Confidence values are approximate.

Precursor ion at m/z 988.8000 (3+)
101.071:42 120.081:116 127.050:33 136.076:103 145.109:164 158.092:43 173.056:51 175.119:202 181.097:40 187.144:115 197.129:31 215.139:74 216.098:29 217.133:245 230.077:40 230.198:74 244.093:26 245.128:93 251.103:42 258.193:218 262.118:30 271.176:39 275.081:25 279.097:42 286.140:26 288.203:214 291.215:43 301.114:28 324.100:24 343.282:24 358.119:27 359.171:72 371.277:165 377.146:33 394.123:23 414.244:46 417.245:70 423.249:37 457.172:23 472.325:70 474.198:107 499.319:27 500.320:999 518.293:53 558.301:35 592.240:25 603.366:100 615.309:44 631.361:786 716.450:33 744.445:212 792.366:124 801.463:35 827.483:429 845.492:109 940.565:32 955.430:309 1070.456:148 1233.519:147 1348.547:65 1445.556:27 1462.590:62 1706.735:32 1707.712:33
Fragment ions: 175.119 (y1 +R), 288.203 (y2 +L), 417.245 (y3 +E), 518.293 (y4 +T), 792.366 (y6 +C[Carbamidomethyl]N), 955.430 (y7 +Y), 1070.456 (y8 +D), 1233.519 (y9 +Y), 1348.547 (y10 +D), 1462.590 (y11 +N), 258.193 (b1 +[iTRAQ4plex]-I), 371.277 (b2 +I), 500.320 (b3 +E), 631.361 (b4 +M), 744.445 (b5 +I), 845.492 (b6 +T), 158.092 (y1-NH3), 271.176 (y2-NH3), 615.309 (y5-NH3), 1445.556 (y11-NH3), 827.483 (b6-H2O), 940.565 (b7-H2O), 230.198 (a1), 343.282 (a2), 472.325 (a3), 603.366 (a4), 716.450 (a5), 173.056 (internal GD), 187.144 (internal IT-CO), 197.129 (internal IT-H2O), 215.139 (internal IT), 216.098 (internal NT), 217.133 (internal PF-CO), 230.077 (internal ND), 244.093 (internal DQ), 245.128 (internal PF), 251.103 (internal DY-CO), 262.118 (internal FN), 275.081 (internal C[Carbamidomethyl]N), 279.097 (internal DY), 286.140 (internal IGD), 301.114 (internal GDQ), 324.100 (internal YC[Carbamidomethyl]), 359.171 (internal PFN), 377.146 (internal FND), 394.123 (internal DYD), 474.198 (internal PFND), 101.071 (immonium Q), 120.081 (immonium F), 136.076 (immonium Y), 145.109 (whole tag)
Rank 1: [iTRAQ4plex]-IIEMITIGDQPFNDYDYC[Carbamidomethyl]NTELR
ID confidence: 0.99
Mods: an iTRAQ 4-plex tag on the N-terminus and carbamidomethylation on C18 | Monoisotopic mass: 2963.3803 Da | Share of listed intensity explained: 94% | Bonds covered: 16 of 22 | Observed mass: 2963.378 Da | Order not fixed by the main ion series: I7-F12, C18-N19

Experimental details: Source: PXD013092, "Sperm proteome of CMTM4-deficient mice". The material is from Mus musculus. Recorded for this sample: material: sperm; itraq mix: Cmtm4 knockout and wild type. Proteolysis: trypsin. Measured on Q Exactive.